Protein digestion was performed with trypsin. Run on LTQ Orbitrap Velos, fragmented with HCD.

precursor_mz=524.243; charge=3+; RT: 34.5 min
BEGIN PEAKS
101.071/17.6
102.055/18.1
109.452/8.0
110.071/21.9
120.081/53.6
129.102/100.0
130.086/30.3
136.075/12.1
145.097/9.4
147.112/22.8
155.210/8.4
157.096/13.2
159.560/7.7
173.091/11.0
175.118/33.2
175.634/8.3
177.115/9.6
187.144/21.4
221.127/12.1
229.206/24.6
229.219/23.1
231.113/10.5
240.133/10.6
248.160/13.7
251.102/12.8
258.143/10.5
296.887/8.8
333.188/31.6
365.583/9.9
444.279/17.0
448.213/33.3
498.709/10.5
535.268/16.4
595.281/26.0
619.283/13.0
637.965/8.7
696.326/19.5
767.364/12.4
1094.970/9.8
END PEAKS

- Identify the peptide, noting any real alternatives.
  EKEC(+57.02)GVTATFDASR [0.99]

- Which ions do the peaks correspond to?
  102.055 a1
120.081 F immonium
175.118 y1
240.133 b2-H2O
258.143 b2
333.188 y3
448.213 y4
595.281 y5
696.326 y6
767.364 y7

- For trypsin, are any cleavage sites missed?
  1 altogether: after K2.

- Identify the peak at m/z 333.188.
  The annotation at m/z 333.188 is y3, which stands for the last 3 residues (ASR), charge 1+.

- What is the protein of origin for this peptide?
  Protein numb homolog (NUMB, P49757), residues 173 to 186.